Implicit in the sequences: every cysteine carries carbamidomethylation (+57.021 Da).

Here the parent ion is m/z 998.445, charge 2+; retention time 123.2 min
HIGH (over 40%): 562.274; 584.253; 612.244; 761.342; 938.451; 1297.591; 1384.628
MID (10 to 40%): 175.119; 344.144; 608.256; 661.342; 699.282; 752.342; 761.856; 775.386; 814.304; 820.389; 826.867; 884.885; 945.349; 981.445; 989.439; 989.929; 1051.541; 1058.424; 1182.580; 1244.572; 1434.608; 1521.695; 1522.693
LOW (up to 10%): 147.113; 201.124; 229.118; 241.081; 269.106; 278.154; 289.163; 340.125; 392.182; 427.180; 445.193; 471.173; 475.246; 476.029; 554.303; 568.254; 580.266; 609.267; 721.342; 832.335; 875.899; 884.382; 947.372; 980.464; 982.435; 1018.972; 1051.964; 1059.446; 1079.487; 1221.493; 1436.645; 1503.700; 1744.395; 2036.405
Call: LDDMHSDMIYNVSWNR (almost certain)
Molecular formula: C85H126N24O28S2; Protein: Coronin-1C (CORO1C, Q9ULV4); Position in protein: 169-184; Order taken from the database: L1-D2
Matched peaks: 175.119 (y1); 201.124 (a2); 229.118 (b2); 269.106 (internal-MH); 289.163 (y2); 340.125 (internal-HSD); 344.144 (b3); 475.246 (y3); 562.274 (y4); 584.253 (a5); 612.244 (b5); 661.342 (y5); 699.282 (b6); 752.342 (y12-18^2); 761.342 (y12^2); 775.386 (y6); 814.304 (b7); 826.867 (y13^2); 884.382 (y14^2); 938.451 (y7); 945.349 (b8); 989.439 (prec-18^2); 989.929 (prec-17^2); 1051.541 (y8); 1058.424 (b9); 1182.580 (y9); 1221.493 (b10); 1297.591 (y10); 1384.628 (y11); 1434.608 (b12); 1503.700 (y12-18); 1521.695 (y12); 1522.693 (y12 13C)

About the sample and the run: The specimen is from Homo sapiens. The sample: material: peripheral blood mononuclear cell nuclear extract; treatment: none (nuclear proteome); extract: nuclear extract, FASP digest; method: label-free, SAX fractionation; fraction: SAX pH 3. The fragmentation method was HCD.